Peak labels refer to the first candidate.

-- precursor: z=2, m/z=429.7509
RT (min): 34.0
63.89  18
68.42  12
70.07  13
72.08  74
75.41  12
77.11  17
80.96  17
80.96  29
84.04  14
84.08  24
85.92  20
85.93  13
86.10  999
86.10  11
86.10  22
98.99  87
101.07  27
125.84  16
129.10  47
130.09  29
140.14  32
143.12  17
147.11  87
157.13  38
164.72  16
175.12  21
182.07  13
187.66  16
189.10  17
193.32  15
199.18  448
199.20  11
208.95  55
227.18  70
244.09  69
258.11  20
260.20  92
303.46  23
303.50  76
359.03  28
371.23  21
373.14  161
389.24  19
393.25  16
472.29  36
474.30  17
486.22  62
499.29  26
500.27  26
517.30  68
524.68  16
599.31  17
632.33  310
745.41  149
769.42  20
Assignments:
84.04  imm(E-H2O)
84.08  imm(K-NH3)
86.10  imm(L/I)
101.07  imm(Q)
129.10  y1-H2O
130.09  y1-NH3
147.11  y1
199.18  a2
227.18  b2
244.09  DQ internal
258.11  QE internal
260.20  y2
371.23  y3-H2O
373.14  DQE internal
389.24  y3
486.22  LDQE internal
499.29  y4-H2O
500.27  y4-NH3
517.30  y4
599.31  b5
632.33  y5
745.41  y6
What it could be:
* LLDQEIK (prob. 99%)
Modifications: none; Elemental formula: C38H67N9O13; Error: +1.6 ppm; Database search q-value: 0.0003; Protein match: Copia protein (GIP, P04146); Protein positions: 176-182; Taxon: Drosophila melanogaster; Precursor neutral mass: 857.487 Da; Order not shown by the fragments: none

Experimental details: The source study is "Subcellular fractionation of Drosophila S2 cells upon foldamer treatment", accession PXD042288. Sample from Drosophila melanogaster. The study examines how synthetic foldamers that mimic double-stranded DNA affect the chromatin-bound proteome, with a focus on interference with the origin recognition complex. Drosophila cells were grown with 10 µM foldamer or without foldamer for 48 h, then separated into subcellular fractions for proteomic comparison. Recorded for this sample: material: cultured cells; medium: Schneider's Drosophila medium; time: 48 h. Digest: trypsin. Note that the data were acquired on Q Exactive HF with HCD fragmentation.